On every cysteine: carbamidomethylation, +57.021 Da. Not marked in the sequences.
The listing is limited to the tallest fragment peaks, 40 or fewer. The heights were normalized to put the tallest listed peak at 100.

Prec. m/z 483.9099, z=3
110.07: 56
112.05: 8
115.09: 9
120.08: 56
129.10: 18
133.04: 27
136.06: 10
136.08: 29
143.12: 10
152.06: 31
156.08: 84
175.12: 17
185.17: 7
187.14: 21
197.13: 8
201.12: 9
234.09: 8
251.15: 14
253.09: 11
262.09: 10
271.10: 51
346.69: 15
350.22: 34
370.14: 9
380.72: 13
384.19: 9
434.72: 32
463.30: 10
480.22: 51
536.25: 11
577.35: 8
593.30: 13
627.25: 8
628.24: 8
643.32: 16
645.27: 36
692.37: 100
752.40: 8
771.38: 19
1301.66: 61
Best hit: VLHLNDICTIDH - 99%
Mass error: -0.2 ppm; Share of listed intensity explained: 56%; Bond coverage: 8 of 11; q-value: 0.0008; Specificity: one end was not made by the enzyme; Residues whose order the peaks leave open: V1-H3, C8-T9
Fragment annotation:
156.08 y1
271.10 y2
384.19 y3
645.27 y5
350.22 b3
463.30 b4
577.35 b5
692.37 b6
346.69 b6++
253.09 y2-H2O
627.25 y5-H2O
185.17 a2
234.09 internal CT-CO
251.15 internal LH
262.09 internal CT
480.22 internal HLND
110.07 imm. H
133.04 imm. C(cam)

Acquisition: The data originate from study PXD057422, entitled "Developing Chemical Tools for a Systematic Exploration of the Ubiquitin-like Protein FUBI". Biological source: Homo sapiens. Experimental condition: strain: HEK293T; material: cell lysate pulldown; extract: neutravidin affinity pulldown. The protein sample was treated with trypsin for digestion. Recorded on Orbitrap Exploris 480. The peak lists were processed by MaxQuant, which moves fragments of known charge to their 1+ m/z.